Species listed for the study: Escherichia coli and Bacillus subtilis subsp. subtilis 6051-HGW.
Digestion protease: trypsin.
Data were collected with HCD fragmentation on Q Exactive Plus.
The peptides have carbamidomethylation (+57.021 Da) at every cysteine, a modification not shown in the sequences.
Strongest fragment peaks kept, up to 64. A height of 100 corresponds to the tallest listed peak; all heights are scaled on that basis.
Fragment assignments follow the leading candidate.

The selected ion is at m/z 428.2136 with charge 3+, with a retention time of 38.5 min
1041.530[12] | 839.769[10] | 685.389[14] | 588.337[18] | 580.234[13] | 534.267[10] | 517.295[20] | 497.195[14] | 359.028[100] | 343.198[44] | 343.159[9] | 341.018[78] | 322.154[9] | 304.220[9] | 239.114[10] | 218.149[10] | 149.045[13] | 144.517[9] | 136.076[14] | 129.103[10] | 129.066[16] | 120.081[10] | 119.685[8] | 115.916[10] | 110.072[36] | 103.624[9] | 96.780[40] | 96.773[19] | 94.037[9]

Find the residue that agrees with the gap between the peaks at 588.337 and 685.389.
Gap: 97.052 | Match: proline (P) | Residue mass: 97.053

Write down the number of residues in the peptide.
Peptide length = 12 residues.

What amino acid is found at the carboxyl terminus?
Lysine, symbol K.

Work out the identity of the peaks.
218.149 (y(2)); 517.295 (y(5)); 588.337 (y(6)); 685.389 (y(7)); 343.198 (y(7)++); 239.114 (b(2)); 497.195 (b(4)); 129.103 (y(1)-H2O); 580.234 (b(5)-H2O); 110.072 (immonium H)

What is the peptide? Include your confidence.
HTEETPAGELAK
Match confidence: high

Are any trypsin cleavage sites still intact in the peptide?
No missed cleavages.

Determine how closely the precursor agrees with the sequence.
The error is -0.9 ppm relative to the theoretical m/z of 428.2140.

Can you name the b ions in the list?
b2 and b4.

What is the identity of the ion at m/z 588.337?
The peak at m/z 588.337 belongs to y(6), i.e. the last 6 residues (AGELAK), charge 1+.